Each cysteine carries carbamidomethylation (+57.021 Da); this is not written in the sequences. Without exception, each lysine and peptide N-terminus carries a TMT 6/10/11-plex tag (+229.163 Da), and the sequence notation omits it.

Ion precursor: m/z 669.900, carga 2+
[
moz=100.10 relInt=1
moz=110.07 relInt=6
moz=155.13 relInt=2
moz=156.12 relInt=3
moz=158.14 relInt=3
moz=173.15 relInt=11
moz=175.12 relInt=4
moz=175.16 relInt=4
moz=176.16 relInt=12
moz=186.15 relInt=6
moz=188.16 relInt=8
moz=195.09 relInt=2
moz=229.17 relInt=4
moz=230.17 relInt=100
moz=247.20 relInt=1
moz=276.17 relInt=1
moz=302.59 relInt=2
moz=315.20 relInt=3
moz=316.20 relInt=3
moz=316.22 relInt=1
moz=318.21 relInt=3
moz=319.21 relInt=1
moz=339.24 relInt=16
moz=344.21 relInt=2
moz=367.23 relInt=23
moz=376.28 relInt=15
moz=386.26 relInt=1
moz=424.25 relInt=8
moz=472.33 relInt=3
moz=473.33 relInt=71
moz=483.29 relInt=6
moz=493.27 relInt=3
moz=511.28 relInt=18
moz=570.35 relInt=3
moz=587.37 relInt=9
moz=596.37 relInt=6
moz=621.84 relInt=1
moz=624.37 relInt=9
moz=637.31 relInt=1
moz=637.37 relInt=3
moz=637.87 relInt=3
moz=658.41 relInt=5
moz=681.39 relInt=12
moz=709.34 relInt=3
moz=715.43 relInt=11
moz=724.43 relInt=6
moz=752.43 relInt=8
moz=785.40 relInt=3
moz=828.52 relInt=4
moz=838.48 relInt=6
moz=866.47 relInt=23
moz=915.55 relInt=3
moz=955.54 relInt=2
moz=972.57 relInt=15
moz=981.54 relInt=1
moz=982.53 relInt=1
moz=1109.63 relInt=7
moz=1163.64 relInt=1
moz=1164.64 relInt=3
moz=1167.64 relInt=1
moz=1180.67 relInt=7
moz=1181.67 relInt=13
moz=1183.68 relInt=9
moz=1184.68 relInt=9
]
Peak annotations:
376.28 y1 +K
473.33 y2 +P
587.37 y3 +N
658.41 y4 +A
715.43 y5 +G
828.52 y6 +L
915.55 y7 +S
972.57 y8 +G
367.23 b1 +H
424.25 b2 +G
511.28 b3 +S
624.37 b4 +L
681.39 b5 +G
752.43 b6 +A
866.47 b7 +N
570.35 y3-17
955.54 y8-17
493.27 b3-18
339.24 a1
483.29 a3
596.37 a4
724.43 a6
838.48 a7
110.07 immonium H
230.17 intact tag
Candidate sequences:
1) HGSLGANPK (high, 99%)
Explained intensity: 73%
Backbone bonds with an ion: 8 of 8
Protein: Fructose-2,6-bisphosphatase TIGAR (Tigar, Q8BZA9)
Residues: 175-183

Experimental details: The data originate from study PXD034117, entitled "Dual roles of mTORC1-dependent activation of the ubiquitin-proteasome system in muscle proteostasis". In terms of species, the sample is from Mus musculus. Experimental condition: material: skeletal muscle. The peptides result from digestion with trypsin. Which instrument? Q Exactive HF.